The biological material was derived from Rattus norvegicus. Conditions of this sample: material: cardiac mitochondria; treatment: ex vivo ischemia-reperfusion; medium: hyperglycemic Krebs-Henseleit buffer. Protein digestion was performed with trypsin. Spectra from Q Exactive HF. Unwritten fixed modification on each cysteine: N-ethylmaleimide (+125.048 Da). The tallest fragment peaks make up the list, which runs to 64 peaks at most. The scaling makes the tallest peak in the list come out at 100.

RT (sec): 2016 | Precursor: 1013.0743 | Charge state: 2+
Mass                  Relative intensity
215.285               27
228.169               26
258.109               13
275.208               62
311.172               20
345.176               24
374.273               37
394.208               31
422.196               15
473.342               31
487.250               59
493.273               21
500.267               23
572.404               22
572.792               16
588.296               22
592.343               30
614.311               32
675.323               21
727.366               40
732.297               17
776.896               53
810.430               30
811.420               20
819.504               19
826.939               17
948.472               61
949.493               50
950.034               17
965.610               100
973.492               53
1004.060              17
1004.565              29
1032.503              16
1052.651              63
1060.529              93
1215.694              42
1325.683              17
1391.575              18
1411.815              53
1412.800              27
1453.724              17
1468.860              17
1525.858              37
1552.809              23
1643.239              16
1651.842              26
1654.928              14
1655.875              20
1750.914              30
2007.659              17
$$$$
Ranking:
* KLEEGGPVYSPPAQVVVKK - firm
Formula: C93H153N23O27; Explained intensity: 72%; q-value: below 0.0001; From protein: Mitochondrial proton/calcium exchanger protein (Letm1, Q5XIN6); Species: Rattus norvegicus; Observed mass: 2024.134 Da
Ion assignments:
- 228.169: internal VK
- 275.208: y2
- 311.172: internal GGPV
- 374.273: y3
- 394.208: internal PPAQ
- 473.342: y4
- 487.250: b9^2+
- 493.273: internal PPAQV
- 500.267: b4
- 572.404: y5
- 592.343: internal PPAQVV
- 614.311: b6
- 727.366: b14^2+
- 776.896: b15^2+
- 810.430: b8
- 965.610: y9
- 973.492: b9
- 1004.060: precursor-18^2+
- 1004.565: precursor-17^2+
- 1052.651: y10
- 1060.529: b10
- 1215.694: y11
- 1325.683: b13
- 1411.815: y13
- 1453.724: b14
- 1468.860: y14
- 1525.858: y15
- 1552.809: b15
- 1651.842: b16
- 1654.928: y16
- 1750.914: b17